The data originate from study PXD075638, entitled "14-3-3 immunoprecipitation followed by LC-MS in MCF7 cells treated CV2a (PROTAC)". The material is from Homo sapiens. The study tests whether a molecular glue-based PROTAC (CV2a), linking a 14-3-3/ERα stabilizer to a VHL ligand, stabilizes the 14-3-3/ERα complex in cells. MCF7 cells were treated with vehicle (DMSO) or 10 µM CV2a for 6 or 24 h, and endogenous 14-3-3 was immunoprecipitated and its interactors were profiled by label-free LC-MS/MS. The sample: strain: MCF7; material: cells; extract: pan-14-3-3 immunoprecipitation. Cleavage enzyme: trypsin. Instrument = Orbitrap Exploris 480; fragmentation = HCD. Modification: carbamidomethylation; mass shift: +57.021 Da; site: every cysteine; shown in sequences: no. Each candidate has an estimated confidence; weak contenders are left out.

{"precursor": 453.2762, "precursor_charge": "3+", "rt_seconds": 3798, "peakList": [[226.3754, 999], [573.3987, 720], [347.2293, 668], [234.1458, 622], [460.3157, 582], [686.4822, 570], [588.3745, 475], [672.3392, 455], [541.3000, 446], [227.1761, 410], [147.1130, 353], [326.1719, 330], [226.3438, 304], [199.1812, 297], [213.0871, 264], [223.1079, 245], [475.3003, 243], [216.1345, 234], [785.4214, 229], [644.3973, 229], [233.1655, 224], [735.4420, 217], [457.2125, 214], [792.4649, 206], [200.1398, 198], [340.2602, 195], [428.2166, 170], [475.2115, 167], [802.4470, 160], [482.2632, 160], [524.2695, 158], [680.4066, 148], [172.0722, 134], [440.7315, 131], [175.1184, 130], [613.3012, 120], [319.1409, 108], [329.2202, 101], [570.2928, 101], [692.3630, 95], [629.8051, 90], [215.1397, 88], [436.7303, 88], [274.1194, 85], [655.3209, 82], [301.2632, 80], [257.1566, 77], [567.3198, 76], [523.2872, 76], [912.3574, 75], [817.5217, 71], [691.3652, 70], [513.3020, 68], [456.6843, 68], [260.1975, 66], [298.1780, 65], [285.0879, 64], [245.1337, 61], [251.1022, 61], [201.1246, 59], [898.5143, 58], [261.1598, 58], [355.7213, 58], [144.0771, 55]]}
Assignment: SKPDIMIILLSK [near certain, 99%]
Mods: none | Chemical formula: C62H112N14O17S | Monoisotopic mass: 1356.8051 Da | Protein match: Protein TANC2 (TANC2, Q9HCD6) | Species: Homo sapiens | Peptide ends: one end was not made by the enzyme | Order not fixed by the main ion series: S1-K2, P3-D4
Peak assignments:
y1	147.1130
y2	234.1458
y3	347.2293
y4	460.3157
y5	573.3987
y6	686.4822
y7	817.5217
b2	216.1345
b4	428.2166
b5	541.3000
b6	672.3392
b7	785.4214
b8	898.5143
y3-H2O	329.2202
b5-H2O	523.2872
b5-NH3	524.2695
a5	513.3020
internal-II-CO	199.1812
internal-LS	201.1246
internal-PD	213.0871
internal-II	227.1761
internal-IM	245.1337
internal-PDI	326.1719
internal-IIL	340.2602
internal-PDIM	457.2125
internal-PDIMI	570.2928